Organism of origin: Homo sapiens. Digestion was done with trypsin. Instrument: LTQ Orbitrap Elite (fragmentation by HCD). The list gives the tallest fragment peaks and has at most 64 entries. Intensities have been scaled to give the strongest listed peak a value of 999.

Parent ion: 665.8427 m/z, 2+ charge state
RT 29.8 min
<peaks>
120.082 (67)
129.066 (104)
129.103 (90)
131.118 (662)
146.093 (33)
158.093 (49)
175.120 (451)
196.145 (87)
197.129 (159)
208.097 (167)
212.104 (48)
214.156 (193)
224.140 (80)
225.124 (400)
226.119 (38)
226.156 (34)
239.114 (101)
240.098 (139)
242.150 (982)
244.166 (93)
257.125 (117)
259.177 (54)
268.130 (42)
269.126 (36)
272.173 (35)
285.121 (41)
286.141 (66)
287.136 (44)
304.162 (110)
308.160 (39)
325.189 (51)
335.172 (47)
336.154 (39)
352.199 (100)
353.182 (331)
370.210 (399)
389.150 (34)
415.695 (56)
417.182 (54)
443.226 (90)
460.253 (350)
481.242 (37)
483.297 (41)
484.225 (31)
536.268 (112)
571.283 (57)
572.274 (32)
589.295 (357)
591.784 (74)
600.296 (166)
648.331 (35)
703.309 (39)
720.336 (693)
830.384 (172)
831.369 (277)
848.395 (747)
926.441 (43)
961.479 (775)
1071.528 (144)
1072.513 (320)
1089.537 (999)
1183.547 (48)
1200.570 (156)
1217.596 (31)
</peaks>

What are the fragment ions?
1089.537 y8; 242.150 b2; 961.479 y7; 848.395 y6; 720.336 y5; 175.120 y1; 225.124 b2-NH3; 370.210 b3; 589.295 y4; 460.253 y3; 353.182 b3-NH3; 1072.513 y8-NH3; 831.369 y6-NH3; 214.156 a2; 830.384 y6-H2O; 600.296 y9-H2O++; 1200.570 y9-NH3; 1071.528 y8-H2O; 257.125 internal QQ; 536.268 y8-H2O++; 304.162 y2; 352.199 b3-H2O; 443.226 y3-NH3; 224.140 b2-H2O; 286.141 internal EK[Formyl]; 571.283 y4-H2O; 415.695 y6-H2O++; 417.182 internal MEK[Formyl]; 158.093 y1-NH3; 287.136 y2-NH3; 268.130 internal EK[Formyl]-H2O; 483.297 b4; 703.309 y5-NH3; 481.242 y7++; 389.150 internal QME; 572.274 y4-NH3; 1217.596 y9

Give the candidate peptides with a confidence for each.
LQQLQMEK[Formyl]ER
Est. probability: 90%
Alternative assignments: nothing close

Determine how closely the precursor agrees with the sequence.
The error is -0.2 ppm relative to the theoretical m/z of 665.8428.

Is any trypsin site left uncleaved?
None were missed.

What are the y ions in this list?
y1, y2, y3, y4, y5, y6, y7, y8 and y9.